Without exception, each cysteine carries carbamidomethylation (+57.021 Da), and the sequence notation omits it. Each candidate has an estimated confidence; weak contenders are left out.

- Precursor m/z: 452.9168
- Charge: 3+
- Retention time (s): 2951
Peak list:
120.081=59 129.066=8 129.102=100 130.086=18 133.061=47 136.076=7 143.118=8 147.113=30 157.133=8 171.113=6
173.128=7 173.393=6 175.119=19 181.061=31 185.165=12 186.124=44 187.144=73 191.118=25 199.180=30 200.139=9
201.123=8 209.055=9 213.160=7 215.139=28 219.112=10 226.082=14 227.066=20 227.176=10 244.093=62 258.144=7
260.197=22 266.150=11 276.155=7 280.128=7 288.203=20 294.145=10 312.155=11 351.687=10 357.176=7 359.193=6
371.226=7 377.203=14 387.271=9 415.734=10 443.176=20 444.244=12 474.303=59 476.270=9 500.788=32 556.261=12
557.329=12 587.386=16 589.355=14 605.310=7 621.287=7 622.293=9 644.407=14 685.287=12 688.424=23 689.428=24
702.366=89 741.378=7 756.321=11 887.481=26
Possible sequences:
1. DQILGKPSEEIK, 0.99
Modifications: none
Molecular formula: C59H101N15O21
Theoretical neutral mass: 1355.7296 Da
Intensity explained: 40%
Bonds covered: 8 of 11
Residues whose order the peaks leave open: D1-Q2, S8-E10
Interpreted peaks:
m/z 129.10: y1-H2O
m/z 130.09: y1-NH3
m/z 147.11: y1
m/z 226.08: b2-H2O
m/z 227.07: b2-NH3
m/z 244.09: b2
m/z 260.20: y2
m/z 351.69: y6^2
m/z 357.18: b3
m/z 371.23: y3-H2O
m/z 415.73: y7^2
m/z 443.18: int. PSEE
m/z 444.24: y8^2
m/z 500.79: y9^2
m/z 556.26: int. PSEEI
m/z 557.33: y10^2
m/z 605.31: y5
m/z 702.37: y6
m/z 887.48: y8

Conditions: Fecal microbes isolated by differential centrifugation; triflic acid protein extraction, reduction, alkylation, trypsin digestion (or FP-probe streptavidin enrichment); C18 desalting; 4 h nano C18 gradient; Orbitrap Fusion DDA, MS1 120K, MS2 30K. Experimental condition: organism: human gut microbiota; material: fecal microbes (stool). Proteins were subjected to digestion with trypsin. Mass spectrometer: Orbitrap Fusion. Fragmentation method: HCD.